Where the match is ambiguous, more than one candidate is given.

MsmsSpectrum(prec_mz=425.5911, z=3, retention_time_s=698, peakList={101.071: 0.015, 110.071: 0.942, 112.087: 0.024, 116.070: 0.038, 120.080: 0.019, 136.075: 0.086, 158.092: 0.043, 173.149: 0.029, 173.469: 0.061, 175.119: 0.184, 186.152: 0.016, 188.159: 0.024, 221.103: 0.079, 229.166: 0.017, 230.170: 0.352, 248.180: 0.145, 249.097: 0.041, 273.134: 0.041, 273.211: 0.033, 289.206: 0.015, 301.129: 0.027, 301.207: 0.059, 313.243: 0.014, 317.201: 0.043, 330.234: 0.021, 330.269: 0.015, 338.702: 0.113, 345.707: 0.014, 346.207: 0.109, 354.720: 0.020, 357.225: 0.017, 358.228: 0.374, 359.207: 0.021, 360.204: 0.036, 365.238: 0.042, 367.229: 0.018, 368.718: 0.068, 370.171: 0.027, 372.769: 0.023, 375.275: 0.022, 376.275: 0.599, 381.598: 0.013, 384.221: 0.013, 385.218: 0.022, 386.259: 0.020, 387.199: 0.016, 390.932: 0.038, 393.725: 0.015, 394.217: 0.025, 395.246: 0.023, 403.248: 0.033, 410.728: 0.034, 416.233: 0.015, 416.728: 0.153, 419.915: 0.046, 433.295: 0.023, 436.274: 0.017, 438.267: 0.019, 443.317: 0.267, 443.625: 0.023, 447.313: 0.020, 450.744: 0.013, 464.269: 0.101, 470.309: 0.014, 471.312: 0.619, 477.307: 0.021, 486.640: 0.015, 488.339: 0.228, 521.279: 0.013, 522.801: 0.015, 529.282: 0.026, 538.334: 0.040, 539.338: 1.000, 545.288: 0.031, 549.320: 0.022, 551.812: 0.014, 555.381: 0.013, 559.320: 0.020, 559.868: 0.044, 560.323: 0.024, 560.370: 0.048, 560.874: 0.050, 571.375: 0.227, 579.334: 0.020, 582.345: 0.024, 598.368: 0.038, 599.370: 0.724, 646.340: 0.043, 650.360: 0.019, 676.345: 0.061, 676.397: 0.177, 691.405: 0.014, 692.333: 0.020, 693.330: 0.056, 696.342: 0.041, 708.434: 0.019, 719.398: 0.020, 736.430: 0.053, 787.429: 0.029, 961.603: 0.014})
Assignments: 376.28 (y1), 539.34 (y2), 676.40 (y3), 338.70 (y3(2+)), 301.21 (b1), 358.23 (b2), 471.31 (b3), 599.37 (b4), 736.43 (b5), 368.72 (b5(2+)), 787.43 (y4-NH3), 394.22 (y4-NH3(2+)), 582.35 (b4-NH3), 719.40 (b5-NH3), 360.20 (b5-NH3(2+)), 273.21 (a1), 330.23 (a2), 443.32 (a3), 571.38 (a4), 708.43 (a5), 419.92 (prec-NH3(3+)), 273.13 (HY-CO internal), 301.13 (HY internal), 101.07 (immonium Q), 110.07 (immonium H), 136.08 (immonium Y), 230.17 (tag ion)
Proposed sequence: [TMT6plex]-AGLQHYK[TMT6plex], 0.99
Mods: a TMT 6/10/11-plex tag on the N-terminus and a TMT 6/10/11-plex tag on K7; Chemical formula: C53[13C]8H97N13[15N]2O14; Calculated mass: 1273.7549 Da; Error: -2.6 ppm; Cleavages seen: 6 of 6; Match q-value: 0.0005; Protein match: NADH-ubiquinone oxidoreductase B15 subunit (CTHT_0024350, G0S5C8); Species: Chaetomium thermophilum; Observed mass: 1273.751 Da; Order not shown by the fragments: none

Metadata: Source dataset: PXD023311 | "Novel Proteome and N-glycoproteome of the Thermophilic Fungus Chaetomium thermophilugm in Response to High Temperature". The sample is from Thermochaetoides thermophila. The sample: strain: CGMCC 3.17990; material: mycelium; medium: CCM medium; time: 3 days growth; temperature: 30, 50 and 55 °C mixed in one TMT set; fraction: 16. Digestion was done with trypsin. Fragmentation by HCD; spectra measured on Q Exactive Plus.